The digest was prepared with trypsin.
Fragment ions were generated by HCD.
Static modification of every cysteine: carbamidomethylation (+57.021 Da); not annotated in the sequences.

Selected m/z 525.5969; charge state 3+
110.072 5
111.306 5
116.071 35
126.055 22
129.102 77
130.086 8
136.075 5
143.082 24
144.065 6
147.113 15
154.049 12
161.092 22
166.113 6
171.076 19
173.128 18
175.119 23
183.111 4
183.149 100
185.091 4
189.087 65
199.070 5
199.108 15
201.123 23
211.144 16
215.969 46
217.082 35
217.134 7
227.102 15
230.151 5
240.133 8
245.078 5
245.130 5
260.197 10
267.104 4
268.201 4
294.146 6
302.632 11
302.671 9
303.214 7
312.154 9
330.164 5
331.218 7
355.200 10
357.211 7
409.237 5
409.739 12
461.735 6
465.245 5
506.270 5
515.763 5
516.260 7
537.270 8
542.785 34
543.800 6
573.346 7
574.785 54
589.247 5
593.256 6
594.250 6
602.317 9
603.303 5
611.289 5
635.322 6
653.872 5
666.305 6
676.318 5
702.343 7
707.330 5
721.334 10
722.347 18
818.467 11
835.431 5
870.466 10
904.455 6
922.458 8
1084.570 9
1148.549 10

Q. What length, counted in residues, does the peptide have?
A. Number of residues: 14.

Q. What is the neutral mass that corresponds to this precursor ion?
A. Neutral mass = 3 × (m/z − 1.00728) = 1573.769 Da.

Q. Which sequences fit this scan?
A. {"SEPIPEKQEGSVM[Oxidation]K": "very high"}

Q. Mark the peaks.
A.
- 129.102: y1-H2O
- 130.086: y1-NH3
- 147.113: y1
- 189.087: a2
- 199.070: b2-H2O
- 217.082: b2
- 230.151: y2-CH4SO
- 294.146: y2
- 461.735: y8^2+
- 506.270: b5-H2O
- 537.270: y5
- 542.785: y10-CH4SO^2+
- 574.785: y10^2+
- 666.305: y6
- 904.455: y8-H2O
- 922.458: y8
- 1148.549: y10

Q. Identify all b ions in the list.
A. b2.

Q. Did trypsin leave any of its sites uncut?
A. Missed cleavage count: 1; located after K7.

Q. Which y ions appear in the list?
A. y1, y2, y5, y6, y8 and y10.